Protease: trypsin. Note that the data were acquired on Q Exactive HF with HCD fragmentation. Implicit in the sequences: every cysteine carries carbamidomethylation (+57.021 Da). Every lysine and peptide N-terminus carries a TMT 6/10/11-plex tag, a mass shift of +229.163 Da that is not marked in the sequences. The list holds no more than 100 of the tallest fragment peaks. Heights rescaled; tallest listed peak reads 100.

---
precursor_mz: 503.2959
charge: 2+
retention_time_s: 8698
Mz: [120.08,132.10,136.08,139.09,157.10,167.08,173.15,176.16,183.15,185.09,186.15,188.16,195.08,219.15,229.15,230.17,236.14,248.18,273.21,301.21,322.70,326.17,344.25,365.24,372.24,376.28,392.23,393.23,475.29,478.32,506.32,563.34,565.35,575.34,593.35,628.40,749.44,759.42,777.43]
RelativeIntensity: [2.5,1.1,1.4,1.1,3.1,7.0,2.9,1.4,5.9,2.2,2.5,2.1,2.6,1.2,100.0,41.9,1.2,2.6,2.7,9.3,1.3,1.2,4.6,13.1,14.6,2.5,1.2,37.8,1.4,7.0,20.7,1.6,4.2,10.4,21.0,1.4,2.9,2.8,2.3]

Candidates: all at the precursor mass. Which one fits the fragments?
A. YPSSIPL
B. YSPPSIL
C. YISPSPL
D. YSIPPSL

Candidate C, YISPSPL. The b and y ions that match come to 4 for A, 2 for B, 6 for C and 3 for D.

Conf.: 90%
Fragment ions: y1 at 132.10, immonium Y at 136.08, int. SP-CO at 157.10, int. SP-H2O at 167.08, int. SP at 185.09, y2 at 229.15, cleaved tag at 230.17, a1 at 365.24, b1 at 393.23, a2 at 478.32, b2 at 506.32, a3 at 565.35, b3-H2O at 575.34, b3 at 593.35, a5 at 749.44, b5-H2O at 759.42, b5 at 777.43